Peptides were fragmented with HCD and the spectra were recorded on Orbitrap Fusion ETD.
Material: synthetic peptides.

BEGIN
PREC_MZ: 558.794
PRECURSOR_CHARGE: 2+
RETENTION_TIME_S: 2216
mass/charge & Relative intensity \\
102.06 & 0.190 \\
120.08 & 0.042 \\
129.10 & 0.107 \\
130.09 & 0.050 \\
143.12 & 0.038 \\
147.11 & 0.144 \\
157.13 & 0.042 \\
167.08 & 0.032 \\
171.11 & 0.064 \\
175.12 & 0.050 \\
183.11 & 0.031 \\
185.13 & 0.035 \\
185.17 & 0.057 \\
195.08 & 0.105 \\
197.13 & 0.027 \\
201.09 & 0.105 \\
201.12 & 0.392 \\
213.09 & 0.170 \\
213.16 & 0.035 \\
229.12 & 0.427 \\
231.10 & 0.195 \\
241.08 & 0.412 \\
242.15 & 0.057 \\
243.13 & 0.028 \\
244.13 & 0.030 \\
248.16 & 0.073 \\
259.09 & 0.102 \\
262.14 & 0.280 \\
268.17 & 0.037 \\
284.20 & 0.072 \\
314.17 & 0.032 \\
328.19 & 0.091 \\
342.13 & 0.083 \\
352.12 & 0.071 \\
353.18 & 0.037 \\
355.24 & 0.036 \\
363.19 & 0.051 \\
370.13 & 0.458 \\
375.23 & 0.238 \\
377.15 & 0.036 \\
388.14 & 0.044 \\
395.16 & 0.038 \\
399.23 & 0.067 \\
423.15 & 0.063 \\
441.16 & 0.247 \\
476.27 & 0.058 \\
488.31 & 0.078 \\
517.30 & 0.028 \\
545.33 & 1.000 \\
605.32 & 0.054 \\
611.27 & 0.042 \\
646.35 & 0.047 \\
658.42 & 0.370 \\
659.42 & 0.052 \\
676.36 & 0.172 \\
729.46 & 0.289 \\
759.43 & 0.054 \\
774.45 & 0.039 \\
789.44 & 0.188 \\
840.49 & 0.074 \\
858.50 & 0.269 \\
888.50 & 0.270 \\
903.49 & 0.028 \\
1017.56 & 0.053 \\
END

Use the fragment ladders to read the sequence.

Precursor m/z 558.794 at 2+ works out to 1115.573 Da neutral mass.

y fragments, read from the C-terminus, starting with one water and one proton (19.018):
y1 147.11: +128.09 = K
y2 262.14: +115.03 = D
y3 375.23: +113.09 = L/I
y4 488.31: +113.08 = L/I
y5 545.33: +57.02 = G
y6 658.42: +113.09 = L/I
y7 729.46: +71.04 = A
y8 858.50: +129.04 = E
Spacing between the final y ion and MH+: 258.08 = perhaps E + E

Series: b; read from: N-terminus; start: a proton (1.007):
b2 259.09: +258.08 = perhaps E + E
b3 388.14: +129.05 = E

Partial sequence: {258.08}EALGLLDK. I and L are not distinguished.

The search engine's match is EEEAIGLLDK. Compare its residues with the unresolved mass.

EE weighs 258.085, for the gap of 258.08.
Its calculated mass is 1115.571 Da, and the precursor gives 1115.573.

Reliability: strong, 90%
Labelled peaks:
y5	545.33
b3-H2O	370.13
internal LD	229.12
b2-H2O	241.08
internal LD-CO	201.12
y6	658.42
y7	729.46
y2	262.14
y8	858.50
b4-H2O	441.16
y3	375.23
a2	231.10
a1	102.06
y1	147.11
y1-H2O	129.10
internal EA	201.09
b2	259.09
y4	488.31
y8-H2O	840.49
internal IGL	284.20
internal GLLD	399.23
internal IG	171.11
internal AIG	242.15
y6 13C	659.42
y1-NH3	130.09
b3	388.14
internal AI-CO	157.13
b6-H2O	611.27
internal IG-CO	143.12
internal AIGL	355.24
internal AI	185.13
internal EAI	314.17
y2-H2O	244.13